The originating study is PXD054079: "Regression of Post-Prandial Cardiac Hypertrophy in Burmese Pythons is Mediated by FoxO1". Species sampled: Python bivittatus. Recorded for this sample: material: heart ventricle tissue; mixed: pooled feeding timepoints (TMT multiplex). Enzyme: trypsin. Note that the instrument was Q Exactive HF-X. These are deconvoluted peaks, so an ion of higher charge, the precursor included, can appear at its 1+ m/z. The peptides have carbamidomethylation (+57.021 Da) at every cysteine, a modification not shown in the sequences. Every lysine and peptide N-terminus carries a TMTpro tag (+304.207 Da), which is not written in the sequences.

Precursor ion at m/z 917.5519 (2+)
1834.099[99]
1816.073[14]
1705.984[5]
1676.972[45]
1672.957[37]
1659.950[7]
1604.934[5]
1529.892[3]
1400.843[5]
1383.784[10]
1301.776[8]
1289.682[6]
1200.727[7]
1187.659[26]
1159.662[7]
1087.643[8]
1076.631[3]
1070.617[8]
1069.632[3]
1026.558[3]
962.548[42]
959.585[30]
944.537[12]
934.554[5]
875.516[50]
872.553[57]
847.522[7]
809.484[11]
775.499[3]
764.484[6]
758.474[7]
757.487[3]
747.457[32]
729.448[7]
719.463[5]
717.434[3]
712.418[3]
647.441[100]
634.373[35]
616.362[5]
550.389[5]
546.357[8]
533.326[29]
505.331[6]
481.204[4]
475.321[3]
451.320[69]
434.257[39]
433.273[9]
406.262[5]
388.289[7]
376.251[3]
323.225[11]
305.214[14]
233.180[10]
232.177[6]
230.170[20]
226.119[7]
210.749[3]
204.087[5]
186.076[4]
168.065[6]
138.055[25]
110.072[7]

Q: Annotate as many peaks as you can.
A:
y3: 647.441
p: 1834.099
y1: 451.320
y5: 872.553
b5: 875.516
b6: 962.548
b1: 434.257
b3: 634.373
b4: 747.457
y6: 959.585
b2: 533.326
b8: 1187.659
intact tag: 305.214
b6-H2O: 944.537
b10: 1383.784
y7-NH3: 1070.617
y7: 1087.643
y9: 1301.776
internal PQ: 226.119
y8: 1200.727
y4-NH3: 758.474
a5: 847.522
a8: 1159.662
b4-H2O: 729.448
a2: 505.331
a4: 719.463
b3-H2O: 616.362
y10: 1400.843
y2: 550.389
a1: 406.262
a6: 934.554
y7-H2O: 1069.632
y4-H2O: 757.487
y4: 775.499

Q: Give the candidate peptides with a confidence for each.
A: EVTLQSPQPVK
Certainty: 99%
Competing matches: n/a

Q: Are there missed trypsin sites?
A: It has none.

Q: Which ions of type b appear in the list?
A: b1, b2, b3, b4, b5, b6, b8 and b10.

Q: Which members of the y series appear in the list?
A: y1, y2, y3, y4, y5, y6, y7, y8, y9 and y10.

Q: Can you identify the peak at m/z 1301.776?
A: That peak, m/z 1301.776, is y9: the last 9 residues (TLQSPQPVK), charge 1+.